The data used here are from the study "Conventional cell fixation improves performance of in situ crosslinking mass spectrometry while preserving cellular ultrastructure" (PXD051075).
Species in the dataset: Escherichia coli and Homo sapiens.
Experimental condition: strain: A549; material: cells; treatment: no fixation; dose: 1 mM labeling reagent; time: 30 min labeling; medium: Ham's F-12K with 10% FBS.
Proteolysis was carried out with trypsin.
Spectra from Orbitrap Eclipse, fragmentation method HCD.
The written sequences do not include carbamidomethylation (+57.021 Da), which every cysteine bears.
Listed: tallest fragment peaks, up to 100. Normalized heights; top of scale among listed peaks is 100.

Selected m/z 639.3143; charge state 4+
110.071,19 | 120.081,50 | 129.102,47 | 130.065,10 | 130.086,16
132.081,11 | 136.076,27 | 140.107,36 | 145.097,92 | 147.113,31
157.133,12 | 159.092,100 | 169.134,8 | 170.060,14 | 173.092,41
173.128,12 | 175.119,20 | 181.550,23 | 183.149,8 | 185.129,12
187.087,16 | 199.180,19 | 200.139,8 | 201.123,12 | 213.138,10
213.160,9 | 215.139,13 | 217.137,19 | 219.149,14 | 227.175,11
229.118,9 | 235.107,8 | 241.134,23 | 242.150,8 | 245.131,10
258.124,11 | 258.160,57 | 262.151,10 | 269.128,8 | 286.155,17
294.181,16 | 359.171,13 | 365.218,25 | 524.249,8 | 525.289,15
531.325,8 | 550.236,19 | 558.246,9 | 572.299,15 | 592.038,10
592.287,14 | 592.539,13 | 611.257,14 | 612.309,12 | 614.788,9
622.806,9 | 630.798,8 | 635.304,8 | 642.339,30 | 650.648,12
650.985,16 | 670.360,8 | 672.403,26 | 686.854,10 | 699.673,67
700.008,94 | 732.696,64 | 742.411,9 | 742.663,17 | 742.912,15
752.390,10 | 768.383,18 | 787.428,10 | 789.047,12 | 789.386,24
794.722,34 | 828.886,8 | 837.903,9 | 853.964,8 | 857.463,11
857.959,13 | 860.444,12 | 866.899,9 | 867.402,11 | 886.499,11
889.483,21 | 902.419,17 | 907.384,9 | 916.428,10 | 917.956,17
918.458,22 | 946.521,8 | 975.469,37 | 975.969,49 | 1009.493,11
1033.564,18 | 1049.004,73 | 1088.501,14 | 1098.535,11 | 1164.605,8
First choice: TAWVFDDK(+56.03)YKRPGYGAYDAFK (probable)
Mods: propionylation on K8
Elemental formula: C122H168N28O33
Backbone bonds with an ion: 13 of 20
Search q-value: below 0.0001
From protein: Eukaryotic translation initiation factor 2 subunit 1 (EIF2S1, P05198)
Measured neutral mass: 2553.228 Da
Peak labels: Imm-F at 120.08, y1-H2O at 129.10, y1-NH3 at 130.09, Imm-Y at 136.08, a2 at 145.10, y1 at 147.11, Imm-W at 159.09, b2 at 173.09, int. AY at 235.11, int. AW at 258.12, int. WV-CO at 258.16, int. WV at 286.16, y2 at 294.18, b3 at 359.17, y3 at 365.22, y15³⁺ at 612.31, y11²⁺ at 622.81, y16³⁺ at 650.65, y16³⁺+i at 650.99, y12²⁺ at 686.85, y17³⁺ at 699.67, y17³⁺+i at 700.01, y18³⁺ at 732.70, y13²⁺ at 768.38, y19³⁺ at 794.72, y14²⁺ at 860.44, y15²⁺ at 917.96, y15²⁺+i at 918.46, y16²⁺ at 975.47, y16²⁺+i at 975.97, y17²⁺ at 1049.00, y10 at 1088.50, y18²⁺ at 1098.54